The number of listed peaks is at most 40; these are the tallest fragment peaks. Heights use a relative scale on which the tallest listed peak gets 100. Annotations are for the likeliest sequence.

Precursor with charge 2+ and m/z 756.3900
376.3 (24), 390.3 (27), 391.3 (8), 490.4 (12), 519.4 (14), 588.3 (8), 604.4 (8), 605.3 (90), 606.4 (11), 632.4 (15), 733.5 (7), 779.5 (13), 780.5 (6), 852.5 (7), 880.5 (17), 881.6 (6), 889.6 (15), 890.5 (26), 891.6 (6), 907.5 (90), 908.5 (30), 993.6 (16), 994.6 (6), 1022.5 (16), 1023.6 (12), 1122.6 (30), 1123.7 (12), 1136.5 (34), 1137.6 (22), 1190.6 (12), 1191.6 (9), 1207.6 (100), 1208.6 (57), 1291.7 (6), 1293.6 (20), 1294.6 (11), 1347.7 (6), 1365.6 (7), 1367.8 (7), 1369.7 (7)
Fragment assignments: b1 at 376.3; y3 at 390.3; y3 13C at 391.3; b2 at 490.4; y4 at 519.4; b3-17 at 588.3; b3 at 605.3; b3 13C at 606.4; y5 at 632.4; b4 at 733.5; y6 at 779.5; y6 13C at 780.5; a5 at 852.5; b5 at 880.5; b5 13C at 881.6; y7-17 at 890.5; y7-17 13C at 891.6; y7 at 907.5; y7 13C at 908.5; b6 at 993.6; b6 13C at 994.6; y8 at 1022.5; y8 13C at 1023.6; b7 at 1122.6; b7 13C at 1123.7; y9 at 1136.5; y9 13C at 1137.6
Best match: [iTRAQ8plex]-ANDQFLESQR 0.99
Modifications: an iTRAQ 8-plex tag on the N-terminus
Calculated mass: 1510.7683 Da
Precursor mass error: -1.9 ppm
Explained intensity: 68%
Bond coverage: 7 of 9
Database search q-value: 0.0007
Protein: Rab GTPase-binding effector protein 1 (Rabep1, O35550)
Protein positions: 283-292
Residues whose order the peaks leave open: S8-R10

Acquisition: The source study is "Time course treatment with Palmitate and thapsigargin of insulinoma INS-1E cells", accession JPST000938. Taxon: Rattus rattus. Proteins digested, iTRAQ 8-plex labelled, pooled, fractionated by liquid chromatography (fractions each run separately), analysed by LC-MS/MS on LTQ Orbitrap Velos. The peptides come from proteins digested with trypsin. The peptide ions were fragmented by CID; the mass spectrometer was LTQ Orbitrap Velos. MS2 resolution: low (0.5 m/z tolerance).